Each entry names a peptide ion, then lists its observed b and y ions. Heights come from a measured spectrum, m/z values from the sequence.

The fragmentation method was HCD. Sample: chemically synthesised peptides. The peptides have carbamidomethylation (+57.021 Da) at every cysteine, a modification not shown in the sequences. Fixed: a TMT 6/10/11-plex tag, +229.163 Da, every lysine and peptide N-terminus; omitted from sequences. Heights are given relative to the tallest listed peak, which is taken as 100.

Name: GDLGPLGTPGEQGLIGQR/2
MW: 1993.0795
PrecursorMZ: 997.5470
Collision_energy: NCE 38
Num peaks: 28
175.1190 17 y1+
287.1917 8 b1+
303.1775 2 y2+
360.1990 10 y3+
402.2186 100 b2+
473.2831 6 y4+
515.3027 23 b3+
527.7856 1 y10++
572.3242 31 b4+
586.3671 2 y5+
643.3886 6 y6+
669.3769 6 b5+
771.4471 12 y7+
782.4610 13 b6+
839.4824 14 b7+
900.4897 1 y8+
940.5301 16 b8+
957.5112 3 y9+
1054.5640 23 y10+
1094.6044 1 b10+
1155.6117 3 y11+
1212.6332 9 y12+
1223.6470 2 b11+
1325.7172 2 y13+
1408.7269 1 b13+
1422.7699 6 y14+
1479.7914 6 y15+
1592.8755 5 y16+

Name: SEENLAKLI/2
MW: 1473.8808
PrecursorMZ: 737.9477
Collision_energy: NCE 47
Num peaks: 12
317.2022 34 b1+
446.2448 46 b2+
575.2874 56 b3+
602.4438 14 y3+
615.8583 7 b7++
673.4810 13 y4+
689.3303 100 b4+
786.5651 3 y5+
802.4144 39 b5+
873.4515 26 b6+
900.6080 2 y6+
1029.6505 1 y7+

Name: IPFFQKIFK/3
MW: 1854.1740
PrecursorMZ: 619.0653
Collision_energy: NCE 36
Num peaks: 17
343.2543 43 b1+
376.2757 6 y1+
497.3467 3 y4++
523.3442 10 y2+
561.3760 4 y5++
587.3754 2 b3+
610.3838 5 b6++
634.9102 8 y6++
636.4282 6 y3+
666.9258 3 b7++
708.4444 5 y7++
734.4438 1 b4+
740.4600 1 b8++
756.9708 100 y8++
993.6861 2 y4+
1121.7446 1 y5+
1268.8131 1 y6+

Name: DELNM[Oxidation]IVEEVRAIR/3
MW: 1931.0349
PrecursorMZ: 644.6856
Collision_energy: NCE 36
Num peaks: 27
175.1190 100 y1+
258.1743 4 y4++
288.2030 6 y2+
307.7085 91 y5++
345.1971 23 b1+
359.2401 20 y3+
372.2298 43 y6++
436.7511 7 y7++
474.2397 38 b2+
486.2853 11 y8++
542.8273 14 y9++
587.3238 37 b3+
673.3665 30 y11++
701.3668 86 b4+
729.9085 5 y12++
743.4523 7 y6+
787.4083 5 b11++
794.4298 8 y13++
822.9269 7 b12++
848.4022 32 b5+
872.4948 15 y7+
879.4689 13 b13++
961.4862 10 b6+
971.5632 14 y8+
1060.5546 3 b7+
1084.6473 4 y9+
1318.6398 3 b9+

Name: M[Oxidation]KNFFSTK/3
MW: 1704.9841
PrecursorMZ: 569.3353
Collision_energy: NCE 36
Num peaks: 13
367.7354 4 b2++
376.2757 38 y1+
377.2056 5 b1+
424.7569 11 b3++
477.3234 34 y2+
498.2910 15 b4++
564.3555 100 y3+
571.8253 9 b5++
615.3413 4 b6++
665.4002 66 y7++
711.4238 59 y4+
858.4922 18 y5+
972.5352 20 y6+

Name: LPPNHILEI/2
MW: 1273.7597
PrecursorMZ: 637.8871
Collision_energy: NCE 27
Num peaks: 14
261.1445 2 y2+
343.2543 12 b1+
374.2286 3 y3+
394.7345 100 b5++
451.2765 84 b6++
487.3126 1 y4+
507.8185 59 b7++
572.3398 74 b8++
624.3715 2 y5+
651.4027 17 b4+
788.4617 9 b5+
901.5457 5 b6+
932.5200 6 y8+
1014.6298 1 b7+

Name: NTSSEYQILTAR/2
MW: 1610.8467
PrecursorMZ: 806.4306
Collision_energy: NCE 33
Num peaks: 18
175.1190 73 y1+
246.1561 17 y2+
344.2131 69 b1+
347.2037 19 y3+
445.2608 35 b2+
460.2878 18 y4+
532.2928 22 b3+
748.3675 85 b5+
864.4938 49 y7+
911.4308 37 b6+
993.5364 15 y8+
1039.4894 100 b7+
1080.5684 31 y9+
1152.5735 45 b8+
1167.6005 39 y10+
1265.6575 25 b9+
1268.6481 34 y11+
1366.7052 11 b10+

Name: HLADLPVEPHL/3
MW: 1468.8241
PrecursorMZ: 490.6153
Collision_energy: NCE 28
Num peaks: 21
240.6602 8 b2++
269.1608 8 y2+
276.1788 9 b3++
333.6923 100 b4++
346.1923 60 y6++
366.2136 37 y3+
367.2291 23 b1+
390.2343 13 b5++
402.7343 4 y7++
438.7607 6 b6++
480.3132 7 b2+
488.2949 1 b7++
495.2562 6 y4+
551.3503 5 b3+
552.8162 1 b8++
594.3246 9 y5+
666.3773 53 b4+
691.3774 49 y6+
779.4613 20 b5+
804.4614 2 y7+
919.4883 3 y8+

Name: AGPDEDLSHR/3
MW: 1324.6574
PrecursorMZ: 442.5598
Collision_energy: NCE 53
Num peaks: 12
156.5926 5 y2++
175.1190 47 y1+
200.1086 1 y3++
301.2073 48 b1+
312.1779 9 y2+
358.2288 100 b2+
399.2099 19 y3+
455.2816 1 b3+
512.2939 7 y4+
570.3085 23 b4+
627.3209 2 y5+
814.3781 1 b6+

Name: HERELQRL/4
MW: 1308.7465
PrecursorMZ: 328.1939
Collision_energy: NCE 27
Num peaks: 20
132.1019 6 y1+
184.1182 64 b1++
218.1291 9 b3+++
248.6395 5 b2++
261.1433 45 b4+++
288.2030 37 y2+
298.8380 6 b5+++
326.6901 27 b3++
341.5242 5 b6+++
367.2291 34 b1+
391.2113 59 b4++
393.5579 19 b7+++
407.7483 28 y6++
416.2616 45 y3+
447.7534 20 b5++
472.2696 100 y7++
496.2717 6 b2+
511.7827 8 b6++
529.3456 11 y4+
658.3882 7 y5+

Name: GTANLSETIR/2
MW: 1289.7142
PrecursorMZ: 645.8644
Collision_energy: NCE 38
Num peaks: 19
175.1190 100 y1+
287.1917 19 b1+
288.2030 15 y2+
388.2393 19 b2+
389.2507 44 y3+
459.2765 17 b3+
502.7722 2 y9++
518.2933 6 y4+
573.3194 65 b4+
605.3253 11 y5+
686.4034 38 b5+
718.4094 6 y6+
773.4355 22 b6+
832.4523 8 y7+
902.4781 31 b7+
903.4894 22 y8+
1003.5258 22 b8+
1004.5371 15 y9+
1116.6099 13 b9+

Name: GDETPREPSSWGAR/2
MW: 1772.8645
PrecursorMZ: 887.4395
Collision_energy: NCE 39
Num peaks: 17
175.1190 100 y1+
246.1561 10 y2+
287.1917 10 b1+
303.1775 14 y3+
402.2186 75 b2+
489.2568 12 y4+
531.2612 45 b3+
571.7887 27 y10++
576.2889 10 y5+
622.3126 25 y11++
632.3089 43 b4+
686.8339 71 y12++
760.3737 88 y7+
764.8651 6 b12++
800.3837 25 b13++
885.4628 12 b6+
889.4163 14 y8+

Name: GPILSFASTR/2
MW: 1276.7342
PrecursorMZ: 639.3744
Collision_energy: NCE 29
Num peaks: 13
175.1190 72 y1+
276.1666 6 y2+
287.1917 94 b1+
497.3285 28 b3+
581.3042 8 y5+
610.4125 39 b4+
668.3362 38 y6+
697.4446 41 b5+
781.4203 30 y7+
844.5130 43 b6+
915.5501 81 b7+
991.5571 100 y9+
1103.6299 39 b9+